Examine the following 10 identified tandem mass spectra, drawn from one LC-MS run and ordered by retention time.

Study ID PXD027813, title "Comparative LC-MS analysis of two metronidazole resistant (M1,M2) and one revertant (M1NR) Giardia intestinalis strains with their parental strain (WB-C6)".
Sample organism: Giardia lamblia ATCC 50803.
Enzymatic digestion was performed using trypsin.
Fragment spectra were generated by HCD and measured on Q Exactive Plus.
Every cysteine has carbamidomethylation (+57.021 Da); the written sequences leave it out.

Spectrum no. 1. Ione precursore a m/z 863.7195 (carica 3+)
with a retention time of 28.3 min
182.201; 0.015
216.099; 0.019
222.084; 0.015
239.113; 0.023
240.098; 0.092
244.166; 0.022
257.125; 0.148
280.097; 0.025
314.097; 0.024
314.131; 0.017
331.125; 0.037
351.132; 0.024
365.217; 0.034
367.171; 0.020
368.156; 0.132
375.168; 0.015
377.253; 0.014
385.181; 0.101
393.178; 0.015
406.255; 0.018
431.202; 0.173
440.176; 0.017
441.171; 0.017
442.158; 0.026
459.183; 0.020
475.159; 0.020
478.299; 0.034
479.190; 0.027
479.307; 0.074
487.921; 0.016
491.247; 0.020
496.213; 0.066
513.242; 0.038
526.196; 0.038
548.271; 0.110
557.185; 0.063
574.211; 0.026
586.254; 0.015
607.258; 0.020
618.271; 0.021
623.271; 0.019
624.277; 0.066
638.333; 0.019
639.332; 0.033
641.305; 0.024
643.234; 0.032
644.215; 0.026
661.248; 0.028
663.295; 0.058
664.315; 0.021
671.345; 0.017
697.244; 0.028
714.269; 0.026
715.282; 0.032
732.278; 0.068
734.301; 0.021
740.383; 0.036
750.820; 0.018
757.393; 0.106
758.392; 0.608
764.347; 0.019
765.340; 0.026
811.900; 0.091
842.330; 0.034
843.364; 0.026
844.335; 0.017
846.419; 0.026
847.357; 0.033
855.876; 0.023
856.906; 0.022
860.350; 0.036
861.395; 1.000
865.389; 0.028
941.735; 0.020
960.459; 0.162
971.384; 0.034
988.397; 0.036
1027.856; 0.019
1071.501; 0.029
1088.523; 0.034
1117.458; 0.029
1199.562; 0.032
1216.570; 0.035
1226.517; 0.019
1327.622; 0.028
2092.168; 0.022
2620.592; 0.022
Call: QSDQDSAQQQQQQQVPTDGSGAEK picked at isotope +1 - firm
Intensity explained: 53%
Source protein: Uncharacterized protein (GL50803_008512, A8BBA1)
Position in protein: 388-411
Taxon: Giardia intestinalis
Observed mass: 2588.137 Da (M+1 peak)
Annotated peaks: b2 at 216.099, internal QQ at 257.125, b3-NH3 at 314.097, b3 at 331.125, internal QQQ at 385.181, y9^2 at 431.202, b4-H2O at 441.171, b4-NH3 at 442.158, b4 at 459.183, y5 at 491.247, internal QQQQ at 513.242, y6 at 548.271, b5-NH3 at 557.185, b5 at 574.211, b6-H2O at 643.234, b6-NH3 at 644.215, b6 at 661.248, y7 at 663.295, y13-NH3^2 at 664.315, b7-H2O at 714.269, b7 at 732.278, y8 at 764.347, b8-H2O at 842.330, b8 at 860.350, y9 at 861.395, y10 at 960.459, b9-NH3 at 971.384, b9 at 988.397, y11-NH3 at 1071.501, y11 at 1088.523, y12-NH3 at 1199.562, y12 at 1216.570, b11-H2O at 1226.517, y13-NH3 at 1327.622

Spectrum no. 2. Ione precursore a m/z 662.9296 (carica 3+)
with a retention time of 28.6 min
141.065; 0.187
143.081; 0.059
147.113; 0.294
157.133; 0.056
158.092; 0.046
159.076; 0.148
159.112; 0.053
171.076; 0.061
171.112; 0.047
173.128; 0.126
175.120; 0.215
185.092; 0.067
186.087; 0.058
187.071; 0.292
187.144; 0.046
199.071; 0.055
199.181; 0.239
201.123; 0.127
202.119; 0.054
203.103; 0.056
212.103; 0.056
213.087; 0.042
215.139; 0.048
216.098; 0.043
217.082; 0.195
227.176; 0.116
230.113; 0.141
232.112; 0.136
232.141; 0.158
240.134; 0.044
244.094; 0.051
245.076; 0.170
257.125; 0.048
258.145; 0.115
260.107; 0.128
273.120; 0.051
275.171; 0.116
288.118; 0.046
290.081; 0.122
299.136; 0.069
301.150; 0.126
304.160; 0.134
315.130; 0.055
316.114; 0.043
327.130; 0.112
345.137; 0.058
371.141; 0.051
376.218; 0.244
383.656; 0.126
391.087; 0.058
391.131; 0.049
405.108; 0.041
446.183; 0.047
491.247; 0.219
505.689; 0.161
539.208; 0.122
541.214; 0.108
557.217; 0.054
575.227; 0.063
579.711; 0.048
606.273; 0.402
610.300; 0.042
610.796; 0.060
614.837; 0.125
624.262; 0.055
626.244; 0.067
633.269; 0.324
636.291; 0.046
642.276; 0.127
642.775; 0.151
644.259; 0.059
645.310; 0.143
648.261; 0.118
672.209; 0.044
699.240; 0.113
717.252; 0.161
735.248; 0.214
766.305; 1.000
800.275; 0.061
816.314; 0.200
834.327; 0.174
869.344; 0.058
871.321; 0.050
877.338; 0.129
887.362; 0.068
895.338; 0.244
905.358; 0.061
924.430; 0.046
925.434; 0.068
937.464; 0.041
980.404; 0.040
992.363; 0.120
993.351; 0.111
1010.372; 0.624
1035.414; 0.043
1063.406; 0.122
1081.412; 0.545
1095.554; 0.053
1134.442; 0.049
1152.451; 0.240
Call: ADGTTECVAAN[+0.9840]ECDDTQK picked at isotope +1 - good
Intensity explained: 63%
Source protein: VSP with INR (GL50803_0014586, A0A644F893)
Position in protein: 252-269
Taxon: Giardia intestinalis
Observed mass: 1985.767 Da (M+1 peak)
Annotated peaks: internal AA at 143.081, y1 at 147.113, a2 at 159.076, internal VA at 171.112, internal TT-H2O at 185.092, b2 at 187.071, internal DT-H2O at 199.071, internal TQ-CO at 202.119, internal TT at 203.103, internal TQ-H2O at 212.103, a3 at 216.098, internal DT at 217.082, internal TQ at 230.113, internal CV-CO at 232.112, b3 at 244.094, internal N[+0.9840]E at 245.076, y2-NH3 at 258.145, internal CV at 260.107, y2 at 275.171, internal EC at 290.081, internal AN[+0.9840]E at 316.114, b4-H2O at 327.130, b4 at 345.137, y3 at 376.218, y6^2 at 383.656, internal N[+0.9840]EC at 405.108, b5 at 446.183, y4 at 491.247, y8^2 at 505.689, y9^2 at 541.214, b6-H2O at 557.217, b6 at 575.227, y5 at 606.273, b7-H2O at 717.252, y6 at 766.305, b8-H2O at 816.314, b8 at 834.327, y7-H2O at 877.338, b9-H2O at 887.362, y7 at 895.338, b9 at 905.358, y8-H2O at 992.363, y8-NH3 at 993.351, y8 at 1010.372, y9-H2O at 1063.406, y9 at 1081.412, y10-H2O at 1134.442, y10 at 1152.451

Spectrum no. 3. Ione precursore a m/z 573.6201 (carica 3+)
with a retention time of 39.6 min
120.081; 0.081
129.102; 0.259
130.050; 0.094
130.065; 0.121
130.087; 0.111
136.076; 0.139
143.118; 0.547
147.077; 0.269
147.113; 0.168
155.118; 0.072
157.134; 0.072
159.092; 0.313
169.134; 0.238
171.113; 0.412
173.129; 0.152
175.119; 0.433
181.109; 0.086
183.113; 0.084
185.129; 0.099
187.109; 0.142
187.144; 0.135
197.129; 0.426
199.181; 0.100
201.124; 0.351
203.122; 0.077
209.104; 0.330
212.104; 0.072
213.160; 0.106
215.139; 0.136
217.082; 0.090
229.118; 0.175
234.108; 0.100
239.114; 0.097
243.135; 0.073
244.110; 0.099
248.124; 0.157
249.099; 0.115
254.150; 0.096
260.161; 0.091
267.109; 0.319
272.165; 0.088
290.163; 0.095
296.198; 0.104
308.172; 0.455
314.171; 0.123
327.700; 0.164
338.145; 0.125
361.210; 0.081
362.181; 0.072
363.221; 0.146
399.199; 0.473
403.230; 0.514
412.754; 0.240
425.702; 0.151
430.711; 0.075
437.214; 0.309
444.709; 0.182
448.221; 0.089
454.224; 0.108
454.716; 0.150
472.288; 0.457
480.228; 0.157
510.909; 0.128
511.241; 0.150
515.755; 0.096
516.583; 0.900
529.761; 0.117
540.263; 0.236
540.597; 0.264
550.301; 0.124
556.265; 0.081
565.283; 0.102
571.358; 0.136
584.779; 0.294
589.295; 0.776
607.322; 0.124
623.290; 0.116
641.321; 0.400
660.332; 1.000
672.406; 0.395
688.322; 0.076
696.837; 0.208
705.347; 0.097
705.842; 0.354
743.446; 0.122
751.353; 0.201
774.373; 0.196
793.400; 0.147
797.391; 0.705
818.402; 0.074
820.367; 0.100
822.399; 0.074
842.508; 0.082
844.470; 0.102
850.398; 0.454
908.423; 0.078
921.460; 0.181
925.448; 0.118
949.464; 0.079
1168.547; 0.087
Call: VAHEIGWQHAADVER picked at isotope +1 - firm
Intensity explained: 60%
Source protein: Ribosomal protein L13a (GL50803_0011247, A8BU75)
Position in protein: 138-152
Taxon: Giardia intestinalis
Observed mass: 1717.838 Da (M+1 peak)
Annotated peaks: a2 at 143.118, imm(W) at 159.092, b2 at 171.113, y1 at 175.119, internal AH-CO at 181.109, internal VE-CO at 201.124, internal AH at 209.104, internal EI-CO at 215.139, internal VE at 229.118, internal HE-CO at 239.114, internal EI at 243.135, internal GW at 244.110, internal HE-H2O at 249.099, internal HE at 267.109, b3-H2O at 290.163, b3 at 308.172, internal AHE at 338.145, y7^2 at 399.199, y3 at 403.230, b4 at 437.214, y8-H2O^2 at 454.224, y8-NH3^2 at 454.716, y13^3 at 516.583, b9^2 at 529.761, y14^3 at 540.263, y14^3 iso1 at 540.597, b5 at 550.301, y9^2 at 556.265, b10^2 at 565.283, y10^2 at 584.779, y5 at 589.295, b6 at 607.322, y11^2 at 641.321, y6 at 660.332, y12-H2O^2 at 696.837, y12^2 at 705.842, y13^2 at 774.373, b7 at 793.400, y7 at 797.391, y8-NH3 at 908.423, b8 at 921.460, y8 at 925.448, y10 at 1168.547

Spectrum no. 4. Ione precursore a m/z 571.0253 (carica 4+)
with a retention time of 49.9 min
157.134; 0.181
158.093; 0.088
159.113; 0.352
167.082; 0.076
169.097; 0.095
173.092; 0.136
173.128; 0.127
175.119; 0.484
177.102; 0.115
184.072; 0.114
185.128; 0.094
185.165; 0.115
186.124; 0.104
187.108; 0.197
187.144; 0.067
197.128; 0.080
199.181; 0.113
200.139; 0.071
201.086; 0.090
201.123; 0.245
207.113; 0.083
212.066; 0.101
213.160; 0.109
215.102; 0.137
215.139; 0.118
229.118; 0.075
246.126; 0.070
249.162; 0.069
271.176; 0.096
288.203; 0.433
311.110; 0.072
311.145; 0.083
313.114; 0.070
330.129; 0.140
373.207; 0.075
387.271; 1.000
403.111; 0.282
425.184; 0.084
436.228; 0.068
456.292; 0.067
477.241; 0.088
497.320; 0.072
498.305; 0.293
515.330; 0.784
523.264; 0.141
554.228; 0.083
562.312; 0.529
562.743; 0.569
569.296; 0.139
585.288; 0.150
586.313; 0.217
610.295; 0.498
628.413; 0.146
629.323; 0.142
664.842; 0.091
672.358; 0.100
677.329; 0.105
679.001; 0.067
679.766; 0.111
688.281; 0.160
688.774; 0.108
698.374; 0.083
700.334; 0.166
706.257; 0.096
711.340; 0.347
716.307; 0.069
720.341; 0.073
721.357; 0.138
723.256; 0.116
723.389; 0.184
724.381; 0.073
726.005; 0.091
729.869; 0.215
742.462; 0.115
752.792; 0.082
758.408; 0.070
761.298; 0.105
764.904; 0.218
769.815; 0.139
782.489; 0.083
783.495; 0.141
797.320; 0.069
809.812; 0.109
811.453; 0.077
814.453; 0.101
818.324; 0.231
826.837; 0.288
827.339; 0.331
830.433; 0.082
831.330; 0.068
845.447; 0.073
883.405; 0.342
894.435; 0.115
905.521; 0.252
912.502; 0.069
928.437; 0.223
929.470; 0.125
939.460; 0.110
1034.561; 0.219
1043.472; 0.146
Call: NNQHDNVDTAHEYNLQVLR picked at isotope +1 - firm
Intensity explained: 38%
Source protein: Uncharacterized protein (GL50803_0017249, A8BAF5)
Position in protein: 1088-1106
Taxon: Giardia intestinalis
Observed mass: 2280.072 Da (M+1 peak)
Annotated peaks: y1-NH3 at 158.093, y1 at 175.119, b2-NH3 at 212.066, y2-NH3 at 271.176, y2 at 288.203, y3 at 387.271, y4-H2O at 497.320, y4-NH3 at 498.305, y4 at 515.330, y9^2 at 586.313, y5 at 628.413, y11^2 at 672.358, b12-NH3^2 at 679.766, b12^2 at 688.281, b6-NH3 at 706.257, y12-NH3^2 at 721.357, y12^2 at 729.869, y6 at 742.462, b13-NH3^2 at 761.298, b13^2 at 769.815, b14-NH3^2 at 818.324, b14^2 at 826.837, b14^2 iso1 at 827.339, y7 at 905.521, y8 at 1034.561

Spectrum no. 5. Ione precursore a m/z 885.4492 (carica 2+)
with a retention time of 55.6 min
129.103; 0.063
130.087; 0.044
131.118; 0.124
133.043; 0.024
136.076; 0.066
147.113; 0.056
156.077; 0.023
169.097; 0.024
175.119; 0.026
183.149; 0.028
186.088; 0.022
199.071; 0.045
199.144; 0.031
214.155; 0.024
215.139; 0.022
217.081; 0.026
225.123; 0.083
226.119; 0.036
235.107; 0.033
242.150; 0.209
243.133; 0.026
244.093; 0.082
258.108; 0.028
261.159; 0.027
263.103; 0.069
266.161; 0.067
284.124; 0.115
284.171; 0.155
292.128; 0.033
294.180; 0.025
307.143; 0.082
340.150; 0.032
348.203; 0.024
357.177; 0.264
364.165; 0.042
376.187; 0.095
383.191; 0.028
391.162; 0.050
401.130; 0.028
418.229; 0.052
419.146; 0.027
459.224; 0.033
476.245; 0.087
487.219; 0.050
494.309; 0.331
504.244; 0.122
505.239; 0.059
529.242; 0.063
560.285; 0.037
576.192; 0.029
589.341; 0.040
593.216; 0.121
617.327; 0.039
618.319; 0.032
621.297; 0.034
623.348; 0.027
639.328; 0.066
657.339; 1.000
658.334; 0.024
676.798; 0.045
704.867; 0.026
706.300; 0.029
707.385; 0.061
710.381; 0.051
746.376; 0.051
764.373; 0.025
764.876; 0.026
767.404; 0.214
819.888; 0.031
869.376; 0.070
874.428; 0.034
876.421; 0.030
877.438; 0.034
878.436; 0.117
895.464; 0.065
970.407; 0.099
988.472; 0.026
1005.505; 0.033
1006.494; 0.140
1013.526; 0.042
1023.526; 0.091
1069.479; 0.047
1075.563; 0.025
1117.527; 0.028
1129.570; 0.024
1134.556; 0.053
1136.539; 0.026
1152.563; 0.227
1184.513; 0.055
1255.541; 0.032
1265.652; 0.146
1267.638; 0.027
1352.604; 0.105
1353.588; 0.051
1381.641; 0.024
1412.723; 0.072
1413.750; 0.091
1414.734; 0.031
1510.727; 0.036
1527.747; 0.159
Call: LQDFLEQQGSEPIHK picked at isotope +1 - firm
Intensity explained: 52%
Source protein: UvrB/uvrC motif-containing protein (GL50803_007444, A8BYZ0)
Position in protein: 166-180
Taxon: Giardia intestinalis
Observed mass: 1768.884 Da (M+1 peak)
Annotated peaks: y1-H2O at 129.103, y1-NH3 at 130.087, y1 at 147.113, internal QG at 186.088, internal SE-H2O at 199.071, a2 at 214.155, internal LE-CO at 215.139, internal SE at 217.081, b2-NH3 at 225.123, internal DF-CO at 235.107, b2 at 242.150, internal LE at 243.133, internal QD at 244.093, internal EQ at 258.108, internal FL at 261.159, internal DF at 263.103, y2-H2O at 266.161, y2 at 284.171, b3-NH3 at 340.150, internal PIH at 348.203, b3 at 357.177, internal DFL at 376.187, internal QDF at 391.162, b4-NH3 at 487.219, y4 at 494.309, b4 at 504.244, b5 at 617.327, y5 at 623.348, y6 at 710.381, b6 at 746.376, y13^2 at 764.373, y13^2 iso1 at 764.876, y7 at 767.404, y14-NH3^2 at 819.888, b7 at 874.428, p-NH3^2 at 876.421, y8-H2O at 877.438, y8-NH3 at 878.436, y8 at 895.464, y9-H2O at 1005.505, y9-NH3 at 1006.494, y9 at 1023.526, y10-H2O at 1134.556, y10 at 1152.563, y11 at 1265.652, y12 at 1412.723, y13-NH3 at 1510.727, y13 at 1527.747

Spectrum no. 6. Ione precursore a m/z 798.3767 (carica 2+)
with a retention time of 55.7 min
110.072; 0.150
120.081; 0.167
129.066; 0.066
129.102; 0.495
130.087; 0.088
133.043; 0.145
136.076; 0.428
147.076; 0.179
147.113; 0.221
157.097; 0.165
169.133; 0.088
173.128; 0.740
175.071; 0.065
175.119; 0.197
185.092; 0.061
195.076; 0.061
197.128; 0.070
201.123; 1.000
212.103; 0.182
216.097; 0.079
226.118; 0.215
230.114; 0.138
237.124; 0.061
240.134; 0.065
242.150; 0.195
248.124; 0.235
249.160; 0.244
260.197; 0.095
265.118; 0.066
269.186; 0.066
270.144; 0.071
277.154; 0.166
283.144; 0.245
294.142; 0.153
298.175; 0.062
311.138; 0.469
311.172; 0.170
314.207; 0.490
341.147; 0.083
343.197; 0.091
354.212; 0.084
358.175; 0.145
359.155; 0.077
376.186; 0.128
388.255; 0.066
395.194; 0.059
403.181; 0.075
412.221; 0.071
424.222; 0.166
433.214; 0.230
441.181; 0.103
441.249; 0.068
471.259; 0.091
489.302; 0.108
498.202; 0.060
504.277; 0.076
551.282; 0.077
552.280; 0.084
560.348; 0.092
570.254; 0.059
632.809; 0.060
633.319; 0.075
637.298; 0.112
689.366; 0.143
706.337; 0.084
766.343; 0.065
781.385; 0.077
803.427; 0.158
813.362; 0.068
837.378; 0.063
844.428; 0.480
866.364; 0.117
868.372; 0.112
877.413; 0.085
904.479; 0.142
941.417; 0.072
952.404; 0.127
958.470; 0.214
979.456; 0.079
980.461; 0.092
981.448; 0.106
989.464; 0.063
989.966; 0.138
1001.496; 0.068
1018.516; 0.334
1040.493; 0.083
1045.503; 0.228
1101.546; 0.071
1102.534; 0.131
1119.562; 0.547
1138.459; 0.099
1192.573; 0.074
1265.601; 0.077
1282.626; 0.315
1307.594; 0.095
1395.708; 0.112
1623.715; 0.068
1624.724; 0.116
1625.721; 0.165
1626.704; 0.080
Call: SSIDFSNPNSIGSNR picked at isotope +1 - good
Intensity explained: 14%
Source protein: Sec24-like 1 (GL50803_0017164, A8BC70)
Position in protein: 237-251
Taxon: Giardia intestinalis
Observed mass: 1594.739 Da (M+1 peak)
Annotated peaks: imm(F) at 120.081, a2 at 147.076, b2 at 175.071, y1 at 175.119, b3-H2O at 270.144, b4 at 403.181, y4 at 433.214, y8 at 844.428, y9 at 958.470, y10 at 1045.503, y11 at 1192.573, y12 at 1307.594

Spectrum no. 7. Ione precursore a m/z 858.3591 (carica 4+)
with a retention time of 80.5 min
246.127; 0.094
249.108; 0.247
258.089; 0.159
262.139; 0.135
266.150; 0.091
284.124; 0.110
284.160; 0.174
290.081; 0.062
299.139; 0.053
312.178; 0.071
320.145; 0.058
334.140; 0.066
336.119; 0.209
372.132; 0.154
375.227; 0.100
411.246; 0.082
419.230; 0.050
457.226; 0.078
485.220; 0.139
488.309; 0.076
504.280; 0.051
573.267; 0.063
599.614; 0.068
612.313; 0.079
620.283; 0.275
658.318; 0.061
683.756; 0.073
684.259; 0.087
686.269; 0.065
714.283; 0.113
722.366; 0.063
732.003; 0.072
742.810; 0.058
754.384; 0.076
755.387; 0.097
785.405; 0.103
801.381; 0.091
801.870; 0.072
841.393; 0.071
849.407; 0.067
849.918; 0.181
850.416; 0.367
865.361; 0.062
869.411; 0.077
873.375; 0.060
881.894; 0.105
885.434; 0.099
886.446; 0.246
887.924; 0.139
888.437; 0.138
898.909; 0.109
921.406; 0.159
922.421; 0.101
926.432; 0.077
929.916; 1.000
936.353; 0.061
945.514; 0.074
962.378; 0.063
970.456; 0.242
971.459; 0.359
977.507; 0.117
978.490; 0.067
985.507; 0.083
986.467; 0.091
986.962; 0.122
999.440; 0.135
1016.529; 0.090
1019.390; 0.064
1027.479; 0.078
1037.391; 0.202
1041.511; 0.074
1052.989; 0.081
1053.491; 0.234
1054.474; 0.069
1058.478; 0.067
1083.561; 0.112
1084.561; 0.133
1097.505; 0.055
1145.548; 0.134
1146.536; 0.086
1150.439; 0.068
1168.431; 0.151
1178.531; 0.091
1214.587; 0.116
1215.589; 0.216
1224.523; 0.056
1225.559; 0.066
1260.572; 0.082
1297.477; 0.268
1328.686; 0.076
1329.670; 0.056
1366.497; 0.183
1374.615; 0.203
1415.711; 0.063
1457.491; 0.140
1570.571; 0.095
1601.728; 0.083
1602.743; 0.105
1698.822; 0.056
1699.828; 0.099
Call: DGYYANHDTMECLPCNINDCVTCHLIDK picked at isotope +2 - firm
Intensity explained: 41%
Source protein: High cysteine membrane protein Group 1 (GL50803_00103454, A8BFJ7)
Position in protein: 602-629
Taxon: Giardia intestinalis
Observed mass: 3429.407 Da (M+2 peak)
Annotated peaks: y2 at 262.139, b3 at 336.119, internal PCN at 372.132, y3 at 375.227, internal LPCN at 485.220, y4 at 488.309, y9^2 at 573.267, y15^3 at 620.283, b6 at 684.259, internal PCNIND at 714.283, y6 at 785.405, y13^2 at 801.381, y7-NH3 at 869.411, y7 at 886.446, y15-NH3^2 at 921.406, y15^2 at 929.916, b8 at 936.353, y8 at 985.507, y16^2 at 986.467, y16^2 iso1 at 986.962, b9-H2O at 1019.390, b9 at 1037.391, y9 at 1145.548, b10-H2O at 1150.439, b10 at 1168.431, y10 at 1260.572, b11 at 1297.477, y11 at 1374.615, b12 at 1457.491, b13 at 1570.571, y13 at 1601.728, y13 iso1 at 1602.743

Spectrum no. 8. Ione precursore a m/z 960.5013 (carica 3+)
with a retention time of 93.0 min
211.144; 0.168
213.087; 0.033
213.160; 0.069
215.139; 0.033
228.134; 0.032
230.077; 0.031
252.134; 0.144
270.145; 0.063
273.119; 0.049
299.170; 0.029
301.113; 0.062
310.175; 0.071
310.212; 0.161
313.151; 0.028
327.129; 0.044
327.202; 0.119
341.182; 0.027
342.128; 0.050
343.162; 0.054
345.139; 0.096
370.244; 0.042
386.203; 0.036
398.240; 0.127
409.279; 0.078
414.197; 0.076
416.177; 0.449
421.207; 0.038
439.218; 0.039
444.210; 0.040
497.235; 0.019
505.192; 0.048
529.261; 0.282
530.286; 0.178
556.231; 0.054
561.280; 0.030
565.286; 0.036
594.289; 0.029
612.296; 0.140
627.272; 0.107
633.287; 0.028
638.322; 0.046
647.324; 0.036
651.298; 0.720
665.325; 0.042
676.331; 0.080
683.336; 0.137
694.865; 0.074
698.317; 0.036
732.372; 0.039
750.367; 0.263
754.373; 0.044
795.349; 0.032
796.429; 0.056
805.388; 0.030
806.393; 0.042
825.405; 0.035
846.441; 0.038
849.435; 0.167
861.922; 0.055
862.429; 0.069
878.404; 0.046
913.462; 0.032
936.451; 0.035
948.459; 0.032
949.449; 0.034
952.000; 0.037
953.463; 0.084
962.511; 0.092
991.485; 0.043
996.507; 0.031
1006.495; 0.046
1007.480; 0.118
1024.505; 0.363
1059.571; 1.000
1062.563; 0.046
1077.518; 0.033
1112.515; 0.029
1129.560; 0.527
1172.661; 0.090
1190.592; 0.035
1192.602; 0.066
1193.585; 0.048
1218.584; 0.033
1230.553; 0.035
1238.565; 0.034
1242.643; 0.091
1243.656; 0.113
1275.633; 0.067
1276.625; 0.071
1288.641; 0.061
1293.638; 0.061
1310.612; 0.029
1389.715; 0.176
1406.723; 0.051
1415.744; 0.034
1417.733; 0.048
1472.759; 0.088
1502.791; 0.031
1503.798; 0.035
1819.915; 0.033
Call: LVNAPSDQQAPATIGGDALPLVVPDEYK picked at isotope +1 - firm
Intensity explained: 59%
Source protein: Uncharacterized protein (GL50803_0010167, A8B3P4)
Position in protein: 598-625
Taxon: Giardia intestinalis
Observed mass: 2878.482 Da (M+1 peak)
Annotated peaks: internal LP at 211.144, internal PD at 213.087, b2 at 213.160, internal TI at 215.139, internal IGG at 228.134, internal GGD at 230.077, internal PAT-H2O at 252.134, internal PAT at 270.145, internal GGDA at 301.113, y2 at 310.175, internal PLV at 310.212, b3 at 327.202, internal APAT at 341.182, internal PDE at 342.128, internal IGGD at 343.162, a4 at 370.244, b4 at 398.240, internal PLVV at 409.279, y3-H2O at 421.207, y3 at 439.218, internal PDEY at 505.192, y9^2 at 530.286, internal PSDQQ at 556.231, internal PSDQQA at 627.272, y5-H2O at 633.287, y5 at 651.298, y6 at 750.367, b8 at 825.405, y7 at 849.435, b9-NH3 at 936.451, b9 at 953.463, y8 at 962.511, a10 at 996.507, b10-H2O at 1006.495, b10-NH3 at 1007.480, b10 at 1024.505, y9 at 1059.571, y10 at 1172.661, b12 at 1192.602, b13-H2O at 1275.633, b13 at 1293.638, b14-NH3 at 1389.715, b14 at 1406.723, y13 at 1415.744, y14 at 1472.759, b19 at 1819.915

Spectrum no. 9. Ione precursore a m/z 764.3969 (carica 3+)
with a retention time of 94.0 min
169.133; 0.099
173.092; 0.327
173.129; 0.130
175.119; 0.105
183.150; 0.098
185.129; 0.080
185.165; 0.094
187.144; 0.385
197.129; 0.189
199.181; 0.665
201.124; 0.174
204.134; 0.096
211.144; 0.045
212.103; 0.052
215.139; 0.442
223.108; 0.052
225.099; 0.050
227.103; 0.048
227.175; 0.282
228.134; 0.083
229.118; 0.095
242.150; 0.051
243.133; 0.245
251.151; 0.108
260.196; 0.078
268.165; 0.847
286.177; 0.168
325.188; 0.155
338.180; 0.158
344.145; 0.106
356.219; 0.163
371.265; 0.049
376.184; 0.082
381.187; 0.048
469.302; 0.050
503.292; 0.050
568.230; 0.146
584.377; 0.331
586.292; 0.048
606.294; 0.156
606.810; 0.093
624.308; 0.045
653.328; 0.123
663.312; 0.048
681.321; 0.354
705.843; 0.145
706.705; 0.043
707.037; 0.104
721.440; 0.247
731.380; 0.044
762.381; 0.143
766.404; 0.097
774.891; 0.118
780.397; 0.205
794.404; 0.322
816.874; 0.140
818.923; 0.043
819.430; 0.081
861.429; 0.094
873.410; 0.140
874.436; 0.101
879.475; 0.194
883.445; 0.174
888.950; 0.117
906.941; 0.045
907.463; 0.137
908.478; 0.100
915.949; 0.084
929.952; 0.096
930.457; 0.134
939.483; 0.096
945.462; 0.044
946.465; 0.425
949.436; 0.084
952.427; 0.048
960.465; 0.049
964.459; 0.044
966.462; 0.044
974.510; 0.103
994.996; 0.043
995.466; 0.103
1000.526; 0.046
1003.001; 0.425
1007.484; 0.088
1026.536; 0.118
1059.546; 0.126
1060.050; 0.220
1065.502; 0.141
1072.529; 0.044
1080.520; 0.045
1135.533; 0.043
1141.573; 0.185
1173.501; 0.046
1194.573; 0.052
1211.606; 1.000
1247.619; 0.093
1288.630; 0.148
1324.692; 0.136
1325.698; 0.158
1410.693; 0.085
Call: ATLLDDLSHLPDYDHPNLIK picked at isotope +1 - firm
Intensity explained: 41%
Source protein: Kinase, NEK (GL50803_0016967, A8B932)
Position in protein: 53-72
Taxon: Giardia intestinalis
Observed mass: 2290.169 Da (M+1 peak)
Annotated peaks: b2 at 173.092, y3^2 at 187.144, y2 at 260.196, b3-H2O at 268.165, b3 at 286.177, internal PNL at 325.188, internal LSH at 338.180, internal LDD at 344.145, y5 at 584.377, y18^3 at 706.705, y18^3 iso1 at 707.037, y6 at 721.440, y12^2 at 731.380, y13^2 at 774.891, y7-NH3 at 819.430, y15^2 at 888.950, y16^2 at 946.465, y17^2 at 1003.001, b18-NH3^2 at 1007.484, y18^2 at 1059.546, y18^2 iso1 at 1060.050, b19^2 at 1072.529, y10-NH3 at 1194.573, y10 at 1211.606, y11 at 1324.692, y11 iso1 at 1325.698

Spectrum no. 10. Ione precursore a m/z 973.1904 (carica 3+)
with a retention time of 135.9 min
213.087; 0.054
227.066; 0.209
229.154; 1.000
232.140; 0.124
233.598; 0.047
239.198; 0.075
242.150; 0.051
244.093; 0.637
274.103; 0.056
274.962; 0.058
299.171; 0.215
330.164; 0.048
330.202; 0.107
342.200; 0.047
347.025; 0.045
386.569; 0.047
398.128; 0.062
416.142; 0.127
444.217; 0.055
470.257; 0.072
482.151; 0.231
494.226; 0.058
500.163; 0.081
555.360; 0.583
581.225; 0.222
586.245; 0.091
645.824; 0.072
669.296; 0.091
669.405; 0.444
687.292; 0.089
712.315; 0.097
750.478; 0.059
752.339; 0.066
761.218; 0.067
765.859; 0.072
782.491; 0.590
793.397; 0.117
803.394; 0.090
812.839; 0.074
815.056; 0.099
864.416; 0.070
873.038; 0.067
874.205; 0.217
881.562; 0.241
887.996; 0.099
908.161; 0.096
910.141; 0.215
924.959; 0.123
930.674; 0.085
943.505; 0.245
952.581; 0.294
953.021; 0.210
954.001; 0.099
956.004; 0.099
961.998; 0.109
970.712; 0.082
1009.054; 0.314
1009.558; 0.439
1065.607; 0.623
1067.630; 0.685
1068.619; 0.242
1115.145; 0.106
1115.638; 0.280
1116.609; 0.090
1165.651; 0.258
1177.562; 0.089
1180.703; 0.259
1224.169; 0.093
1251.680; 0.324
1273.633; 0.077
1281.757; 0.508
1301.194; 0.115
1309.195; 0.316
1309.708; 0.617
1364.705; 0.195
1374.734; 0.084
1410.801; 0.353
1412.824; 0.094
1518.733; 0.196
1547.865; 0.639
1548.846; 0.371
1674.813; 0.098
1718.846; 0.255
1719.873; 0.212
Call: AVQDGDTVIIENIHETIDAVLNPLLGR picked at isotope +2 - firm
Intensity explained: 58%
Source protein: Outer-arm dynein beta (GL50803_0017243B, A0A644FF90)
Position in protein: 228-254
Taxon: Giardia intestinalis
Observed mass: 2916.549 Da (M+2 peak)
Annotated peaks: y2 at 232.140, internal QD at 244.093, internal GDT at 274.103, b3 at 299.171, internal TID at 330.164, internal QDGD at 416.142, y5 at 555.360, b6 at 586.245, b7-H2O at 669.296, y6 at 669.405, b7 at 687.292, y7 at 782.491, y8 at 881.562, y16^2 at 887.996, b17^2 at 924.959, y17-H2O^2 at 943.505, y9 at 952.581, y18^2 at 1009.054, y18^2 iso1 at 1009.558, y19^2 at 1065.607, y10 at 1067.630, y20^2 at 1115.145, y20^2 iso1 at 1115.638, y21^2 at 1165.651, y11 at 1180.703, y23^2 at 1251.680, y12 at 1281.757, y24^2 at 1309.195, y25-NH3^2 at 1364.705, y13 at 1410.801, y14 at 1547.865, b16-NH3 at 1718.846